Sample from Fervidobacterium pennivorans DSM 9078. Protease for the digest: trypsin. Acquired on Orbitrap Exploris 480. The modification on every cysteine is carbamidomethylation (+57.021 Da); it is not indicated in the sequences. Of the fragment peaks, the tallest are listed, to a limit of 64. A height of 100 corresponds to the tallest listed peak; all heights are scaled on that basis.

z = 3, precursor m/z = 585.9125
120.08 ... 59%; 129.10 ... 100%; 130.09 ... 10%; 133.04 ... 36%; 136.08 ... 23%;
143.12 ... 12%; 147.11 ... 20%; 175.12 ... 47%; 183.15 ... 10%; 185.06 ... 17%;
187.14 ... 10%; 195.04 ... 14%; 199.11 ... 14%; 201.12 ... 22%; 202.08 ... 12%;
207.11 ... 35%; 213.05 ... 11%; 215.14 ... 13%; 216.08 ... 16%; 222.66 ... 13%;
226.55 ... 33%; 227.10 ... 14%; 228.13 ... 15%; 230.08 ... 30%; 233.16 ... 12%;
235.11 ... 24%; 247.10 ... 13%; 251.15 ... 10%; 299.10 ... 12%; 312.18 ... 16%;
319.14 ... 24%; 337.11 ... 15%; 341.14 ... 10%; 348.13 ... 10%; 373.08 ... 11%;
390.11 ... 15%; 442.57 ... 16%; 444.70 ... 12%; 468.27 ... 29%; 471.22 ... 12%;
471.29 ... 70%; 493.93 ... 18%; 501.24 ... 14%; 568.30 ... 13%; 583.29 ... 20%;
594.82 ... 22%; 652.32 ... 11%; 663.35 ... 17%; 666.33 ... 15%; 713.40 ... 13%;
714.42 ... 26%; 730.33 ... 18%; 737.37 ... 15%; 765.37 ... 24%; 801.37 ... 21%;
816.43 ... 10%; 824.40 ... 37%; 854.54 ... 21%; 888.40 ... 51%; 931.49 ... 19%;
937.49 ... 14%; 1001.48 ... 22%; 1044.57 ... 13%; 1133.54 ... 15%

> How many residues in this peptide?
A total of 15 residues.

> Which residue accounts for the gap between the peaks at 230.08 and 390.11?
The separation is 160.03, consistent with cysteine (C) with carbamidomethylation at residue mass 160.03.

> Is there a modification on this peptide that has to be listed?
Yes, the peptide has oxidation on M10.

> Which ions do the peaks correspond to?
120.08 -> imm F | 133.04 -> imm C(cam) | 175.12 -> y1 | 202.08 -> a2 | 213.05 -> b2-17 | 230.08 -> b2 | 312.18 -> y2 | 373.08 -> b3-17 | 390.11 -> b3 | 444.70 -> y8^2 | 468.27 -> y4 | 501.24 -> y9^2 | 583.29 -> y5 | 666.33 -> y6-64 | 730.33 -> y6 | 737.37 -> y7-64 | 801.37 -> y7 | 824.40 -> y8-64 | 888.40 -> y8 | 937.49 -> y9-64 | 1001.48 -> y9

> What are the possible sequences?
1. DNCMSFLSAM[+15.9949]DGVHR (99%)